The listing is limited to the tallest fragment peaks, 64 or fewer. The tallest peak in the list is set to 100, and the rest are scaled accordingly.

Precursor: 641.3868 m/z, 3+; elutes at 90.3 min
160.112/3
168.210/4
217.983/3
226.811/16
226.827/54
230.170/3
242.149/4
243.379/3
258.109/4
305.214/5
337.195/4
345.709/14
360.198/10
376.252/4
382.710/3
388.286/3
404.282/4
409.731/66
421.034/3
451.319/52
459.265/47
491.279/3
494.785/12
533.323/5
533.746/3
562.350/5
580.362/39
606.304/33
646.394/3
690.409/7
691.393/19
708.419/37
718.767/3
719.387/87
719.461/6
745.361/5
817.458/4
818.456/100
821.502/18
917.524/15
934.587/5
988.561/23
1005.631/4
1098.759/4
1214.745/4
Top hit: [TMTpro]-AN[Deamidated]DIVVALLQEK[TMTpro] (prob. 0.99)
Modified residues: a TMTpro tag on the N-terminus, deamidation on N2 and a TMTpro tag on K12; Matched intensity: 63%; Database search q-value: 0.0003
Fragment matches: internal LQ at 242.149, internal QE at 258.109, tag ion at 305.214, y3-H2O++ at 345.709, b1 at 376.252, y1 at 451.319, b2 at 491.279, y2-H2O at 562.350, y2 at 580.362, b3 at 606.304, y3-H2O at 690.409, y3-NH3 at 691.393, y3 at 708.419, b4 at 719.387, b5 at 818.456, y4 at 821.502, b6 at 917.524, y5 at 934.587, b7 at 988.561, y6 at 1005.631

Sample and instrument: Proteolytic enzyme: trypsin. Mass spectrometer: Orbitrap Fusion Lumos.